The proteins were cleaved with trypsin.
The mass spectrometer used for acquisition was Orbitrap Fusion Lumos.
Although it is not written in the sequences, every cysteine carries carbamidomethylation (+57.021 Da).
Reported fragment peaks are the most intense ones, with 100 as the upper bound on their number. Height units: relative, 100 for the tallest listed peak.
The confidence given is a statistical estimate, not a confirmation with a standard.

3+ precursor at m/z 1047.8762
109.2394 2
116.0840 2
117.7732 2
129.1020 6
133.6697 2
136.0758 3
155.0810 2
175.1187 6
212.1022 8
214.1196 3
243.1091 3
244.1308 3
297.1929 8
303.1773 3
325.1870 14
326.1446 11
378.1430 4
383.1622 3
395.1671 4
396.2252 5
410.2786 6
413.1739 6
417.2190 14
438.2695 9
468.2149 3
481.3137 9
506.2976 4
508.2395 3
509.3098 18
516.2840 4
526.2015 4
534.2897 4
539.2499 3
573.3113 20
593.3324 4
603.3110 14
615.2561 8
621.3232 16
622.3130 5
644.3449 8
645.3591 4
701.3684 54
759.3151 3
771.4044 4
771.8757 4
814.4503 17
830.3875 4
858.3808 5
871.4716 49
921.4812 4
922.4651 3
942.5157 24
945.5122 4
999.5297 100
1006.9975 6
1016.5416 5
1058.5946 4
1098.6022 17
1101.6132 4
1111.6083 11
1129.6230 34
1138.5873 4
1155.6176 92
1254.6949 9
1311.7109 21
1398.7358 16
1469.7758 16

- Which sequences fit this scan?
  {"DKYTLPGGLLAPGGNSMASGVGVGAGLGAGVNQR": "confident"}

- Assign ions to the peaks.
  175.1187 -> y1 | 303.1773 -> y2 | 417.2190 -> y3 | 516.2840 -> y4 | 573.3113 -> y5 | 644.3449 -> y6 | 701.3684 -> y7 | 814.4503 -> y8 | 871.4716 -> y9 | 942.5157 -> y10 | 999.5297 -> y11 | 1098.6022 -> y12 | 1155.6176 -> y13 | 1254.6949 -> y14 | 1311.7109 -> y15 | 1398.7358 -> y16 | 1469.7758 -> y17 | 1006.9975 -> y23++ | 244.1308 -> b2 | 508.2395 -> b4 | 621.3232 -> b5 | 945.5122 -> b9 | 1058.5946 -> b10 | 1129.6230 -> b11 | 771.4044 -> b16++ | 1138.5873 -> y13-NH3 | 603.3110 -> b5-H2O | 1111.6083 -> b11-H2O | 593.3324 -> a5 | 155.0810 -> int. PG | 212.1022 -> int. PGG | 214.1196 -> int. VN | 243.1091 -> int. NQ | 325.1870 -> int. LPGG | 326.1446 -> int. PGGN | 413.1739 -> int. PGGNS | 438.2695 -> int. PGGLL | 506.2976 -> int. KYTL | 509.3098 -> int. PGGLLA | 136.0758 -> imm. Y

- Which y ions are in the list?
  y1, y2, y3, y4, y5, y6, y7, y8, y9, y10, y11, y12, y13, y14, y15, y16, y17 and y23.

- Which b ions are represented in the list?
  b2, b4, b5, b9, b10, b11 and b16.

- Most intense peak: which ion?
  That's y11 at m/z 999.5297, in other words the last 11 residues (GAGLGAGVNQR), charge 1+.